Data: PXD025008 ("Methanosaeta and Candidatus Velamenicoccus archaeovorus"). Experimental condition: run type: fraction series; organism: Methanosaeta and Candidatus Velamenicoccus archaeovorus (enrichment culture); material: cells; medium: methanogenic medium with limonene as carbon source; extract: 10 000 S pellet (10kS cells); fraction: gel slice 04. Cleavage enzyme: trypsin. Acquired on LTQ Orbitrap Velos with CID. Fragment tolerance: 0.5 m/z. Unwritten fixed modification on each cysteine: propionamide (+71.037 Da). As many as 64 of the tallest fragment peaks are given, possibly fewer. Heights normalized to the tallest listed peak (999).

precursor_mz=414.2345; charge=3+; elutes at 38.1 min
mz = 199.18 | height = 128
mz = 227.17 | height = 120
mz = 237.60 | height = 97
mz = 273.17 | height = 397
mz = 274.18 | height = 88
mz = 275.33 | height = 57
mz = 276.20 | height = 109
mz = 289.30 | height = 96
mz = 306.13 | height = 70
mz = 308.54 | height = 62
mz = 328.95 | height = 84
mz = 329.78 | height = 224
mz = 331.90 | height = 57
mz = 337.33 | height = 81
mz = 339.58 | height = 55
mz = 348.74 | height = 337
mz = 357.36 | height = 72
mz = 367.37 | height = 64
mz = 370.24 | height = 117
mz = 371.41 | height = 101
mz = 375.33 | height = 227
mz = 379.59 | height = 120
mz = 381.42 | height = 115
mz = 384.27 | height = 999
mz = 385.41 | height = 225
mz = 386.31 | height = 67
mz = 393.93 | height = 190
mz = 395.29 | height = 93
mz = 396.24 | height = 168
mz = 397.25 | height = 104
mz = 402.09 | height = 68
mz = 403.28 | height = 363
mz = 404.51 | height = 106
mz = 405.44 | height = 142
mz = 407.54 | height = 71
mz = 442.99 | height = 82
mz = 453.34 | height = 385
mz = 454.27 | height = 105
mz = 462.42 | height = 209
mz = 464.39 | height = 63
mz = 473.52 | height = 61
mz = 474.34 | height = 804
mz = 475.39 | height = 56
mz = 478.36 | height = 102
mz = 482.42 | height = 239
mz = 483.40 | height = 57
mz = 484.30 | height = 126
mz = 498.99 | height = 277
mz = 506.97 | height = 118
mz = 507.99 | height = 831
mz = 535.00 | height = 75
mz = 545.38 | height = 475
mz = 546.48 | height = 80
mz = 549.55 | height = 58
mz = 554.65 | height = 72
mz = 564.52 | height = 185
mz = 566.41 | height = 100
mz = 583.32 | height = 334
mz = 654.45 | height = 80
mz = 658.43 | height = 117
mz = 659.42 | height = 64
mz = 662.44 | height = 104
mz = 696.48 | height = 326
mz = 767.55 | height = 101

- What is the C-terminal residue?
  The residue is arginine (R).

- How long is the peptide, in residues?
  It contains 11 residues.

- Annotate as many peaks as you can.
  227.17 [b2-NH3], 273.17 [y5²⁺], 329.78 [y6²⁺], 348.74 [b6²⁺], 357.36 [b3], 384.27 [b7²⁺], 403.28 [y3], 442.99 [y8²⁺], 474.34 [y4], 484.30 [b9²⁺], 545.38 [y5], 546.48 [y5 M+1], 583.32 [b5], 658.43 [y6], 659.42 [y6 M+1], 696.48 [b6], 767.55 [b7]

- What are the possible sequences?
  DKLPELAAEVR
Assignment confidence: 0.99